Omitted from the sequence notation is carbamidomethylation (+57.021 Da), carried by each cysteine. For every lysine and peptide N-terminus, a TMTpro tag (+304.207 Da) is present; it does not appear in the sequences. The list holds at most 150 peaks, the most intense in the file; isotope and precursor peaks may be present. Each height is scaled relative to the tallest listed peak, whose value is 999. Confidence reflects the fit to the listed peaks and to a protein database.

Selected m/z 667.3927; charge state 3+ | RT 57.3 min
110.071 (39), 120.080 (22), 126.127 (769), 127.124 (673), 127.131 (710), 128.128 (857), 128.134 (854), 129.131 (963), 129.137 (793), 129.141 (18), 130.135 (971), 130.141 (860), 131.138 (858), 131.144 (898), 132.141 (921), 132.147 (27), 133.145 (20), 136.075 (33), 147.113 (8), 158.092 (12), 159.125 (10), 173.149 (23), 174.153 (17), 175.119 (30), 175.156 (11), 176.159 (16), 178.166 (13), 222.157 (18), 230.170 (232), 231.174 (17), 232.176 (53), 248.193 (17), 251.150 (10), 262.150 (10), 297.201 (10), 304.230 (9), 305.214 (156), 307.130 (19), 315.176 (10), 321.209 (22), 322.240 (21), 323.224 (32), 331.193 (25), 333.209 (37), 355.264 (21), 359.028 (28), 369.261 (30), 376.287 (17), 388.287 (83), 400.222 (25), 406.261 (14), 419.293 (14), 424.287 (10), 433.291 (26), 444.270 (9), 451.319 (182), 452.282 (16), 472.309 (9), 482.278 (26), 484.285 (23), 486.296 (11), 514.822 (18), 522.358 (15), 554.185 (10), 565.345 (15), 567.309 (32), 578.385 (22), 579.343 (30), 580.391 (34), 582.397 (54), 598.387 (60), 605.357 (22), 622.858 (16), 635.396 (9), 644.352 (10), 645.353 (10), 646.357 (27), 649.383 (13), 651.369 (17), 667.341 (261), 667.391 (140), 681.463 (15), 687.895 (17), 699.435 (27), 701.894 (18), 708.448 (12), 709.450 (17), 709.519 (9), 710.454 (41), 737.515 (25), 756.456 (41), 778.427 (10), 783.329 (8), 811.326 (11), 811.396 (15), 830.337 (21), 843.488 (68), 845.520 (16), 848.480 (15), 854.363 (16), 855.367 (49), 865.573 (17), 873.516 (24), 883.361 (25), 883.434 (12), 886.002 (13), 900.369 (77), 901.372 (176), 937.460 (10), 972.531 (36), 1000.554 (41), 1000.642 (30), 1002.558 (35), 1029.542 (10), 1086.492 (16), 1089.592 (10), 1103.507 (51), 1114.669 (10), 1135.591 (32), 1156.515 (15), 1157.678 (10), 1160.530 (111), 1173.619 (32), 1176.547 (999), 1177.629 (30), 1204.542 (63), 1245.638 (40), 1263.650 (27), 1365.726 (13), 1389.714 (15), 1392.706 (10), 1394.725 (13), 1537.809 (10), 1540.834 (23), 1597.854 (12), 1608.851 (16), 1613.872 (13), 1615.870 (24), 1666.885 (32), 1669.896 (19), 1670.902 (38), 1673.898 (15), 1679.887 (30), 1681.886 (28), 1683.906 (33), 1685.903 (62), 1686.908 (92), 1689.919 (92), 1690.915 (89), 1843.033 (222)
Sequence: KQYESGTFK 0.99
PTMs: only the fixed ones
Calculated monoisotopic mass: 1999.1560 Da
Precursor mass error: +0.1 ppm
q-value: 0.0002
Taxon: Mus musculus
Measured neutral mass: 1999.156 Da
Stretches of unproven order: none
Peak labels: 120.08 -> imm F | 126.13 -> reporter | 127.12 -> reporter | 127.13 -> reporter | 128.13 -> reporter | 128.13 -> reporter | 129.13 -> reporter | 129.14 -> reporter | 129.14 -> reporter | 130.14 -> reporter | 130.14 -> reporter | 131.14 -> reporter | 131.14 -> reporter | 132.14 -> reporter | 132.15 -> reporter | 133.15 -> reporter | 136.08 -> imm Y | 305.21 -> intact tag | 369.26 -> b1++ | 424.29 -> b2-H2O++ | 433.29 -> b2++ | 451.32 -> y1 | 514.82 -> b3++ | 579.34 -> b4++ | 598.39 -> y2 | 622.86 -> b5++ | 651.37 -> b6++ | 667.39 -> prec+++ | 699.44 -> y3 | 701.89 -> b7++ | 709.52 -> a1 | 737.52 -> b1 | 756.46 -> y4 | 843.49 -> y5 | 865.57 -> b2 | 972.53 -> y6 | 1000.64 -> a3 | 1135.59 -> y7 | 1157.68 -> b4 | 1245.64 -> y8-H2O | 1263.65 -> y8

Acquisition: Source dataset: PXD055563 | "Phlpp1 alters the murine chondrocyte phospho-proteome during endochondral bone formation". Material from Mus musculus was analysed. Conditions of this sample: material: chondrocytes; extract: total protein (unenriched); fraction: 02. The digestion used trypsin. Which instrument? Orbitrap Fusion Lumos.